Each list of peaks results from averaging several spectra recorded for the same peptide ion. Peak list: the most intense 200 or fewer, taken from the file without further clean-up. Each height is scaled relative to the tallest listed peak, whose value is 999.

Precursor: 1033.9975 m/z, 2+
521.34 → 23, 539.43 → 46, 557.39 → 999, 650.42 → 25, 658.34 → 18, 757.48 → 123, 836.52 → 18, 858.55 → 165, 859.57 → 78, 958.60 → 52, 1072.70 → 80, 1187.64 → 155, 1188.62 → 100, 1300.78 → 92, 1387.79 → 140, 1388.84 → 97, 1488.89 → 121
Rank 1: VDSGGYTSLDDVTSLPPSTR
Conf.: 90%
Chemical formula: C87H139N23O35
Theoretical neutral mass: 2065.9804 Da
Explained intensity: 94%
Bond coverage: 8 of 19
Peak assignments:
557.39 y5
757.48 y7 +SL
858.55 y8 +T
1072.70 y10 +DV
1187.64 y11 +D
1300.78 y12 +L
1387.79 y13 +S
1488.89 y14 +T
539.43 y5-H2O
859.57 y8 13C
1188.62 y11 13C
1388.84 y13 13C

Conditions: The sample is from Zea mays. The experiment used HCD for fragmentation. Fragment masses are of low resolution, good to about 0.5 m/z.